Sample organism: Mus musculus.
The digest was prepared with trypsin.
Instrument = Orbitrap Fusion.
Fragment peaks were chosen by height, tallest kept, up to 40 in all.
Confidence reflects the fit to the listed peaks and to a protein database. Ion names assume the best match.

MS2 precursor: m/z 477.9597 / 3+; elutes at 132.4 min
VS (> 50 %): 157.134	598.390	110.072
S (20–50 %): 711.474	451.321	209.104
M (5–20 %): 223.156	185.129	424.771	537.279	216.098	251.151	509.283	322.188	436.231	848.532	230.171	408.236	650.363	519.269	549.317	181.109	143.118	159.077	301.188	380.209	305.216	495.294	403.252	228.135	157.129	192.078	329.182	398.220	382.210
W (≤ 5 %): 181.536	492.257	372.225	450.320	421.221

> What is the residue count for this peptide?
Residues: 11.

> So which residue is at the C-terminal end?
Lysine, K.

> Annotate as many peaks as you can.
y1 = 451.321 | y2 = 598.390 | y3 = 711.474 | y4 = 848.532 | y4++ = 424.771 | b2 = 185.129 | b5-H2O = 382.210 | b6-H2O = 495.294 | a2 = 157.134 | internal-TG = 159.077 | internal-AH-CO = 181.109 | internal-AH = 209.104 | internal-TGG = 216.098 | internal-HL-CO = 223.156 | internal-GGI = 228.135 | internal-HL = 251.151 | internal-IAH = 322.188 | internal-LTGG = 329.182 | internal-HLF = 398.220 | Imm-H = 110.072 | tag ion = 305.216

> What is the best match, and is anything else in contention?
ALTGGIAHLFK[TMTpro] (near certain)

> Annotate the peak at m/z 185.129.
Assignment for m/z 185.129: b2, i.e. the first 2 residues (AL), charge 1+.